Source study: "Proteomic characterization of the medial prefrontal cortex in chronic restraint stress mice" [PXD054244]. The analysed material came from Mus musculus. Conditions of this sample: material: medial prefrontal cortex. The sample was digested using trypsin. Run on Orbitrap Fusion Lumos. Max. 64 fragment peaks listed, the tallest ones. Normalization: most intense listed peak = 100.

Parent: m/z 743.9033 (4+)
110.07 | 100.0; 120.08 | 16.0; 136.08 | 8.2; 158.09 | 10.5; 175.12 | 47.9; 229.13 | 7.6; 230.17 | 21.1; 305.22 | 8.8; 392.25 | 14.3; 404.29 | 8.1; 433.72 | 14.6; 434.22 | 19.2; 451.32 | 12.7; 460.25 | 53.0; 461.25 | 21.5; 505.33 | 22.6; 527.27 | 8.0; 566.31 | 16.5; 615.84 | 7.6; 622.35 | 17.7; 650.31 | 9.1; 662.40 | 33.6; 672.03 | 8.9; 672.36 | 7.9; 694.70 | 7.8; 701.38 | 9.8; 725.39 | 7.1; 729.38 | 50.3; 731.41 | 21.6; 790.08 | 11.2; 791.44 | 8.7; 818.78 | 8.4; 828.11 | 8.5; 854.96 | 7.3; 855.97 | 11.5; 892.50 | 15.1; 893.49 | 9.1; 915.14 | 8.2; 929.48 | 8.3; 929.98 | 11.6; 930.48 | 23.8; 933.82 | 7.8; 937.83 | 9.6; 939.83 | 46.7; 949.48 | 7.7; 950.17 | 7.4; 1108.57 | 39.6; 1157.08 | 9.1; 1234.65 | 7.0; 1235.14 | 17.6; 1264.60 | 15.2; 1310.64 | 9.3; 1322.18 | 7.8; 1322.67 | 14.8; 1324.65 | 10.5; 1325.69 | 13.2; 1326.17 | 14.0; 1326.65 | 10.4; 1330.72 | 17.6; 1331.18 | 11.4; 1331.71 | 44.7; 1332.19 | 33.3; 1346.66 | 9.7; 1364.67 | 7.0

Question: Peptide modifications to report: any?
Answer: Yes, this peptide carries a TMTpro tag on the N-terminus and a TMTpro tag on K9.

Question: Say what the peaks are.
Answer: {"175.12": "y1", "662.40": "y6", "791.44": "y7", "892.50": "y8", "1108.57": "y10", "1310.64": "y12", "929.48": "y14++", "672.03": "y15+++", "1234.65": "y19++", "392.25": "b1", "505.33": "b2", "615.84": "b8++", "622.35": "b11+++", "790.08": "b16+++", "158.09": "y1-NH3", "229.13": "y2-NH3", "120.08": "imm F", "305.22": "cleaved tag", "929.98": "y14++ 13C", "930.48": "y14++ 13C2", "1235.14": "y19++ 13C"}

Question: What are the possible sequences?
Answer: (+304.21)-SLPELDRDK(+304.21)SDSETEGLVFAR (confidence 0.99)

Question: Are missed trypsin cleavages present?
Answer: missed=2; after R7 and K9.

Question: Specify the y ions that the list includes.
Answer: y1, y6, y7, y8, y10, y12, y14, y15 and y19.

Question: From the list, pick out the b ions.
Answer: b1, b2, b8, b11 and b16.

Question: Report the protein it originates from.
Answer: Erythrocyte membrane protein band 4.1 like 1 (Epb41l1, E9PV14), residues 1316 to 1336.